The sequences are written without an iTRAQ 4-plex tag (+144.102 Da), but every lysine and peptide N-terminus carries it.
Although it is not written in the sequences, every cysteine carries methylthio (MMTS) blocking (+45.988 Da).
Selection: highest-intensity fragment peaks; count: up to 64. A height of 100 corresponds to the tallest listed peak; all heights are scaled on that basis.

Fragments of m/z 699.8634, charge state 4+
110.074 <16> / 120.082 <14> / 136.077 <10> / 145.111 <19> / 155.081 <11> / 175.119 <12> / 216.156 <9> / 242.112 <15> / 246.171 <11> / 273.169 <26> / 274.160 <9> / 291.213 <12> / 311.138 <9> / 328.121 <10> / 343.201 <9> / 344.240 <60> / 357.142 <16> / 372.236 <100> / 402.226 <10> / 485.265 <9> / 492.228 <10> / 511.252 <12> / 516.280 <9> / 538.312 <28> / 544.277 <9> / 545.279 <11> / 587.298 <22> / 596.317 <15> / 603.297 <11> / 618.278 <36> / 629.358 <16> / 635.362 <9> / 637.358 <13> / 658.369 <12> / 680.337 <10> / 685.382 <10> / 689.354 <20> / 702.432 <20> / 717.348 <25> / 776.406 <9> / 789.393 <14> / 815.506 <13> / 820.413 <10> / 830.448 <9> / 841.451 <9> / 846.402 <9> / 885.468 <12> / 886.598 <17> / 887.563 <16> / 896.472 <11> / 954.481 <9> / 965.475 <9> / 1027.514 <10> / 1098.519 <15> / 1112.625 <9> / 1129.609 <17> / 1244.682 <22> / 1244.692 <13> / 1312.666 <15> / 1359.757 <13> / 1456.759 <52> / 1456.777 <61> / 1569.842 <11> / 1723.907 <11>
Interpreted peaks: 175.119 -> y1 +R | 886.598 -> y7 | 1244.692 -> y10 +DNE | 1359.757 -> y11 +D | 1456.777 -> y12 +P | 1569.842 -> y13 +L | 273.169 -> b2 +AG | 372.236 -> b3 +V | 618.278 -> b5 +PC | 717.348 -> b6 +V | 344.240 -> a3 | 689.354 -> a6 | 242.112 -> internal-PGS | 357.142 -> internal-PGSD
What it could be:
1. AGVPCVPGSDGPLPDDNEALKALAR (strong)
Chemical formula: C114[13C]6H198N32[15N]2O38S2
Monoisotopic mass: 2795.4190 Da
Precursor mass error: +2.0 ppm
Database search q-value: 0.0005
Protein: Biotin carboxylase (accC, A0A2W1KKB3)
Protein positions: 126-150
Protein's organism: Acidithiobacillus ferrooxidans
Measured neutral mass: 2795.424 Da
Order not fixed by the main ion series: A1-G2, P4-C5, P7-P12, D16-E18, A19-A24

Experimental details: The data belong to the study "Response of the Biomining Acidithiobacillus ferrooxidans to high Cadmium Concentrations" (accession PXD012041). This one is from Acidithiobacillus ferrooxidans ATCC 53993. Recorded for this sample: strain: ATCC 53993; material: cells; itraq mix: control (114), adapted to 100 mM CdSO4 (115), 60 min shock in 75 mM CdSO4 (116). Protease: trypsin. These spectra were measured on TripleTOF 5600.